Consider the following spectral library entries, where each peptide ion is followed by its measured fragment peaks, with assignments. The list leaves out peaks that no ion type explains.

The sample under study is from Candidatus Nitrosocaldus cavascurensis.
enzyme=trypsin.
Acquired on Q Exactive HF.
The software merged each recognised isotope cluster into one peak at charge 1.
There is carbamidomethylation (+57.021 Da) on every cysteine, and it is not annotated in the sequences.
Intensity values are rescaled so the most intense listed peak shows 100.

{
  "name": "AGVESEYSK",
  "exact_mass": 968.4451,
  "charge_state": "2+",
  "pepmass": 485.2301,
  "peakList": [[72.081, 100, "immonium V"], [84.081, 2, "immonium K-NH3"], [101.071, 5, "a2"], [102.055, 3, "immonium E"], [129.066, 12, "b2"], [129.102, 19, "y1-H2O"], [130.086, 3, "y1-NH3"], [136.076, 3, "immonium Y"], [147.113, 7, "y1"], [200.140, 4, "a3"], [216.134, 2, "y2-H2O"], [228.135, 10, "b3"], [234.145, 17, "y2"], [328.114, 3, "int. ESE-H2O"], [346.124, 4, "int. ESE"], [380.145, 2, "int. SEY"], [397.208, 17, "y3"], [526.250, 6, "y4"], [595.275, 2, "y5-H2O"], [613.283, 47, "y5"], [724.315, 20, "y6-H2O"], [742.324, 70, "y6"], [841.394, 9, "y7"], [898.415, 18, "y8"]]
}
Certainty: firm